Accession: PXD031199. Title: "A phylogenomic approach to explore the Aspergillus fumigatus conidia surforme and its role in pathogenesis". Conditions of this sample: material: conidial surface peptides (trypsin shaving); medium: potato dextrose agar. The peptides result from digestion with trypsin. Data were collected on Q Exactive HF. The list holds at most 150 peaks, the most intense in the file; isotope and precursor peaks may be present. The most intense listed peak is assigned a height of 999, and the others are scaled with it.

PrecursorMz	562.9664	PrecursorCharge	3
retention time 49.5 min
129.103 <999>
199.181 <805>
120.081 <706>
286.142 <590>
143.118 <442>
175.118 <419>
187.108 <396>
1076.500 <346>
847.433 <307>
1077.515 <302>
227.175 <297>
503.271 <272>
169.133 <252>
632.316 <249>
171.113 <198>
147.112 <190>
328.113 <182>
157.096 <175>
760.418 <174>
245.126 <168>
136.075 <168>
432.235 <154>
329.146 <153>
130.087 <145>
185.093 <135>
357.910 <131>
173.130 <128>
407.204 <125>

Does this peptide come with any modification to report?
No modifications to list.

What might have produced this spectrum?
IIAVDVNDSKEAWAR
Assignment confidence: 0.99

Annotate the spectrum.
175.12 y1; 199.18 a2; 227.18 b2; 329.15 DVN internal; 432.24 y3; 503.27 y4; 632.32 y5; 760.42 y6; 847.43 y7; 1076.50 y9

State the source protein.
S-(hydroxymethyl)glutathione dehydrogenase (IFM46972_03675, A0A8H3NK04, Aspergillus udagawae), residues 222 to 236; number of other genes with the same peptide: 5.

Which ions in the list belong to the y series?
y1, y3, y4, y5, y6, y7 and y9.

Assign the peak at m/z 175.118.
m/z 175.118 is identified as y1, representing the last residue (R), charge 1+.

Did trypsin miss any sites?
The enzyme failed to cut after K10, giving a count of 1.